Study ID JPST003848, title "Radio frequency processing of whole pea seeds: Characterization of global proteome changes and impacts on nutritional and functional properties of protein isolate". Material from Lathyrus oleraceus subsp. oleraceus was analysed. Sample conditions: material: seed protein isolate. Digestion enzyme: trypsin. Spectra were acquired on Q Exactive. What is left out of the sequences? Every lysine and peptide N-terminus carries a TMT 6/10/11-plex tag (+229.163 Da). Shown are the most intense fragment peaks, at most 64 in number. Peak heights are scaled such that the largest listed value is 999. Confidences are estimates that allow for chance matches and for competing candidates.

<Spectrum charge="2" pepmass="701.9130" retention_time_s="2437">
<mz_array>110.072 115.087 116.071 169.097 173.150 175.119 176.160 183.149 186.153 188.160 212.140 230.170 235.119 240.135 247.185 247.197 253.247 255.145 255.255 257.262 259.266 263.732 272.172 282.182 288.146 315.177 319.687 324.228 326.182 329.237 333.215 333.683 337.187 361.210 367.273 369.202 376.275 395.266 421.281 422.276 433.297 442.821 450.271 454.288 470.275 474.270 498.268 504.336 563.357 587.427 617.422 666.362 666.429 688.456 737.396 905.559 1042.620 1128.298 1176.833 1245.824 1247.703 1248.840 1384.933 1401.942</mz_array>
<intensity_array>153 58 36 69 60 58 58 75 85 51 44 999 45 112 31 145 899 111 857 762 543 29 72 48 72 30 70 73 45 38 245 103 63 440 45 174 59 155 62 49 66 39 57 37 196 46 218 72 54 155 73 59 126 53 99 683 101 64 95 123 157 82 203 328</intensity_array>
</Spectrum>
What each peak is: 230.170 [cleaved tag], 905.559 [y9], 361.210 [b1], 333.215 [a1], 498.268 [b2], 470.275 [a2], 369.202 [b5(2+)], 395.266 [internal APLL], 110.072 [immonium H], 666.429 [y6], 240.135 [internal PAA], 255.145 [y2-NH3], 1042.620 [y10], 737.396 [b5], 324.228 [internal PLL], 272.172 [y2], 337.187 [internal PAAP], 666.362 [b4], 175.119 [y1], 450.271 [internal PAAPL], 563.357 [internal PAAPLL], 282.182 [internal APL], 474.270 [b7(2+)], 326.182 [y3-NH3]
Likeliest peptide: MHPAAPLLAPR
Conf.: high
Chemical formula: C61[13C]4H108N17[15N]O14S
Theoretical neutral mass: 1401.8118 Da
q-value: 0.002
Protein match: Cytochrome P450 71A1 (KIW84_053466, A0A9D4WSV0)
Protein positions: 300-310
Organism: Pisum sativum
Residues whose order the peaks leave open: P3-A4, P6-L7, L8-A9